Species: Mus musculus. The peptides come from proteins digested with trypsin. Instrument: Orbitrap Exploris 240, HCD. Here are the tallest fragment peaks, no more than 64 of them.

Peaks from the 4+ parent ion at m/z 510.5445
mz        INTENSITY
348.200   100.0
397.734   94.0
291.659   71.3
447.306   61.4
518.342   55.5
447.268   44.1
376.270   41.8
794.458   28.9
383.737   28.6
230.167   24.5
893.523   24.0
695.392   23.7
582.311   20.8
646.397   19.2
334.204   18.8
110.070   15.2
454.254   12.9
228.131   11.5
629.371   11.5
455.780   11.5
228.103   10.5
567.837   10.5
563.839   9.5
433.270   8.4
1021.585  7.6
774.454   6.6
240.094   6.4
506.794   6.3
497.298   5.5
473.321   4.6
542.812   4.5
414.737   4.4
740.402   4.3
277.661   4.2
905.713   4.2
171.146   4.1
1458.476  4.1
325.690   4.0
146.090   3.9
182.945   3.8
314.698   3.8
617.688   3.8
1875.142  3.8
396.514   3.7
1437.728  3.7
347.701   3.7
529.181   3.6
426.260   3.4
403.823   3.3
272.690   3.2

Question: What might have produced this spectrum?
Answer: [TMT6plex]-SHQLVVQLMQQAAK[TMT6plex]
Match confidence: 99%

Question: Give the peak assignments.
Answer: 348.200 is b4^2 | 397.734 is b5^2 | 291.659 is b3^2 | 447.306 is y2 | 518.342 is y3 | 447.268 is b6^2 | 376.270 is y1 | 794.458 is b5 | 230.167 is intact tag | 893.523 is b6 | 695.392 is b4 | 582.311 is b3 | 646.397 is y4 | 110.070 is imm H | 454.254 is b2 | 228.131 is int. VQ | 629.371 is y4-NH3 | 567.837 is b8^2 | 1021.585 is b7 | 774.454 is y5 | 426.260 is a2

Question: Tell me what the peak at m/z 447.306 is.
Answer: Identity of m/z 447.306: y2 - the last 2 residues (AK), charge 1+.